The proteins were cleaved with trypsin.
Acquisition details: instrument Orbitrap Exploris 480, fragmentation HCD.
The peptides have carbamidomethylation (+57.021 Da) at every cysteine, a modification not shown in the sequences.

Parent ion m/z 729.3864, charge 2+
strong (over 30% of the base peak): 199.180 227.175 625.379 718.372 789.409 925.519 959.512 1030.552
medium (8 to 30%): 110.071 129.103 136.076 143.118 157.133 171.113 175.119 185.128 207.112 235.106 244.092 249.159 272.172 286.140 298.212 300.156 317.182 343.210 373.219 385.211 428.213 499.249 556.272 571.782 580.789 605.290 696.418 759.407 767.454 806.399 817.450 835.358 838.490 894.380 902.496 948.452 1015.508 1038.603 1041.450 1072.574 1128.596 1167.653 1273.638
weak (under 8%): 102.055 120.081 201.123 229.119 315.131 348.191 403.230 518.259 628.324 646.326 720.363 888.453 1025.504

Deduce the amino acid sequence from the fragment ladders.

The precursor's neutral mass is 1456.758 Da, given m/z 729.3864 and charge 2+.

y series, read from the C-terminus, beginning at water plus a proton (19.018):
y1 175.119: +156.101 = R
y3 403.230: +228.111 = possibly D + L/I, or E + V, or M + P
y4 518.259: +115.029 = D
y5 605.290: +87.031 = S
y6 718.372: +113.082 = L/I
y7 789.409: +71.037 = A
y8 902.496: +113.087 = L/I
y9 959.512: +57.016 = G
y10 1030.552: +71.040 = A
y12 1273.638: +243.086 = possibly D + Q, or E + N, or G + W
Delta (MH+ - last y): 184.13 = possibly A + L/I

b series, read from the N-terminus, starting from a proton (1.007):
b2 185.128: +184.121 = possibly A + L/I
b3 300.156: +115.028 = D
b4 428.213: +128.057 = Q
b5 499.249: +71.036 = A
b6 556.272: +57.023 = G

These steps get as far as [184.121 Da]DQAGLALSD[228.111 Da]R, leaving the gaps open. Leu and Ile weigh the same, so both are written L.

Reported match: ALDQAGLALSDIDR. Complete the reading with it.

AL accounts for the 184.121 gap (calc. 184.121).
ID accounts for the 228.111 gap (calc. 228.111).
The peptide's calculated mass is 1456.752 Da.

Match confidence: secure
What each peak is: 157.133 -> a2 | 175.119 -> y1 | 185.128 -> b2 | 298.212 -> internal LAL | 300.156 -> b3 | 315.131 -> internal DQA | 403.230 -> y3 | 428.213 -> b4 | 499.249 -> b5 | 518.259 -> y4 | 556.272 -> b6 | 605.290 -> y5 | 718.372 -> y6 | 789.409 -> y7 | 902.496 -> y8 | 959.512 -> y9 | 1030.552 -> y10 | 1273.638 -> y12